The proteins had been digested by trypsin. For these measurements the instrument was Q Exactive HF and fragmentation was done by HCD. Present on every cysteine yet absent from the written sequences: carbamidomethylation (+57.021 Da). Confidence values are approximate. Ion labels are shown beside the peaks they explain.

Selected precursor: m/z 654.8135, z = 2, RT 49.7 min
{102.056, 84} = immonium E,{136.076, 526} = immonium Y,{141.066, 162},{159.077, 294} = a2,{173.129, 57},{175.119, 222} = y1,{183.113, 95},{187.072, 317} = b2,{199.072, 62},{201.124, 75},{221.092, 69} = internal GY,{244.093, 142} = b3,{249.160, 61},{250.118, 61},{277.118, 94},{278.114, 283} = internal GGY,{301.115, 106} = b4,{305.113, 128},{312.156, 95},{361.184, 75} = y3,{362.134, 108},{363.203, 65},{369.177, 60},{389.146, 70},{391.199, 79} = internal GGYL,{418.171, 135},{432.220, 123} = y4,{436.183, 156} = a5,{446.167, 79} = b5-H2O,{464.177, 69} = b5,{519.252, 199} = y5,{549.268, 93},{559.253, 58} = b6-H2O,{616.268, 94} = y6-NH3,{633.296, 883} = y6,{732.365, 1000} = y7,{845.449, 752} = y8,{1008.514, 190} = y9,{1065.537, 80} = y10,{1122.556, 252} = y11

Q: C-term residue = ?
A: Arginine, i.e. R.

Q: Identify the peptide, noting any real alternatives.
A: GEGGYLVNSAGER
How sure: 99%

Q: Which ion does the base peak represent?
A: At m/z 732.365 the ion is y7, which denotes the last 7 residues (VNSAGER), charge 1+.

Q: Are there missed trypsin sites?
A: The peptide contains none.